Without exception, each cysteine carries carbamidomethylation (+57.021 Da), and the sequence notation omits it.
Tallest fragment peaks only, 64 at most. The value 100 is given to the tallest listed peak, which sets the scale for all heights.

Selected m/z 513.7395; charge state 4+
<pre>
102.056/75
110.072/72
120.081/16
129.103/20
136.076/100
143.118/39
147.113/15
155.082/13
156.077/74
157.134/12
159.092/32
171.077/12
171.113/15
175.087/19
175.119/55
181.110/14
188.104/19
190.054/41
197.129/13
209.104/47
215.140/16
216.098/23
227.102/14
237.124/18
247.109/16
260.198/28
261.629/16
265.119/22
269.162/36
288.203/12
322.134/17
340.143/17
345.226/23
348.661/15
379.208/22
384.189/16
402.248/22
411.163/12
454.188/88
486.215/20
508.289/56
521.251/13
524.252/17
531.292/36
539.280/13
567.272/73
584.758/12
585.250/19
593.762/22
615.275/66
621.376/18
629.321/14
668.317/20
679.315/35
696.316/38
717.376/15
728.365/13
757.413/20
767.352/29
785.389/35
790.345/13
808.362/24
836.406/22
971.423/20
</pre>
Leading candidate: HAMNLEAVNTYEGTHDIH
Estimated confidence: confident
Runners-up: n/a
Calculated mass: 2050.9167 Da | Explained intensity: 60% | Bonds covered: 14 of 17 | Protein match: Glutaryl-CoA dehydrogenase, mitochondrial (GCDH, Q92947) | Species: Homo sapiens | Order taken from the database: H1-A2, N9-T10, G13-T14
Matched peaks: 136.08 -> immonium Y, 454.19 -> b4, 102.06 -> immonium E, 156.08 -> y1, 567.27 -> b5, 110.07 -> immonium H, 209.10 -> b2, 143.12 -> internal-AV-CO, 696.32 -> b6, 269.16 -> y2, 679.32 -> y6, 767.35 -> b7, 808.36 -> y7, 216.10 -> internal-NT, 593.76 -> y10 2+, 265.12 -> internal-TY, 668.32 -> a6, 971.42 -> y8, 486.22 -> y8 2+, 188.10 -> internal-NT-CO, 585.25 -> y10-NH3 2+, 237.12 -> internal-TY-CO, 322.13 -> b3-H2O, 340.14 -> b3, 247.11 -> internal-TY-H2O, 384.19 -> y3, 171.11 -> internal-AV, 348.66 -> b6 2+, 181.11 -> a2, 521.25 -> y4, 790.35 -> y7-H2O, 539.28 -> a5, 411.16 -> internal-GTHD, 584.76 -> y10-H2O 2+

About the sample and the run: The sample was taken from Homo sapiens. The sample: method: Q Exactive, LC-MS/MS. Fragmented using HCD.